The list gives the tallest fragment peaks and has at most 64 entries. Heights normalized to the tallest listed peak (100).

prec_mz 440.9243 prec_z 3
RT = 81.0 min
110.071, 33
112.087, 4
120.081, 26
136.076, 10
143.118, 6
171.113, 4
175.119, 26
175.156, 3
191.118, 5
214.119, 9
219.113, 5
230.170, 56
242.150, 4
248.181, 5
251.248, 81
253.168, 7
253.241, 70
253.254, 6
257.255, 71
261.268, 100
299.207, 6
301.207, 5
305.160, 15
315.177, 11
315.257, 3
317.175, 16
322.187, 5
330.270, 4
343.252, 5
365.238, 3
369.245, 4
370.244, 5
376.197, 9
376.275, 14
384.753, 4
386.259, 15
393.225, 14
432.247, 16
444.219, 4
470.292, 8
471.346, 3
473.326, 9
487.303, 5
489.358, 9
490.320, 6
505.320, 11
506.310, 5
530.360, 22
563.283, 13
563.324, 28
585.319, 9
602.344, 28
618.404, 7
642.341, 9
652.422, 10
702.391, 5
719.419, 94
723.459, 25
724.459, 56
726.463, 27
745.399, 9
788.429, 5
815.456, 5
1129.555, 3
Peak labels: immonium R-NH3 at 112.087 | immonium F at 120.081 | y1 at 175.119 | int(GVG) at 214.119 | tag ion at 230.170 | int(GLA) at 242.150 | y2-NH3 at 305.160 | y2 at 322.187 | y3-NH3 at 376.197 | y3 at 393.225 | b2-NH3 at 470.292 | y4 at 506.310 | y5 at 563.324 | b3-NH3 at 585.319 | b3 at 602.344 | b4-NH3 at 642.341 | y7-NH3 at 702.391 | y7 at 719.419 | b6 at 815.456
Putative peptide: [TMT6plex]-RTDGVGLAFR
Probability: 99%
Modified residues: a TMT 6/10/11-plex tag on the N-terminus
Molecular formula: C55[13C]4H98N17[15N]O16
Calculated monoisotopic mass: 1319.7513 Da
Precursor mass error: -0.2 ppm
Intensity explained: 32%
Bonds covered: 6 of 9
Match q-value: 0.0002
Organism: Mytilus galloprovincialis

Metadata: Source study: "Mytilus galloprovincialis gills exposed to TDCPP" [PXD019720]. The sample under study is from Mytilus galloprovincialis. Conditions of this sample: run type: fraction series; material: gills; mixed conditions: control, solvent control (acetone) and TDCPP 10 µg/L at 7 and 28 days; extract: high pH reversed-phase peptide fraction; fraction: fraction 6. Digested with trypsin. The mass spectrometer used for acquisition was LTQ Orbitrap Elite.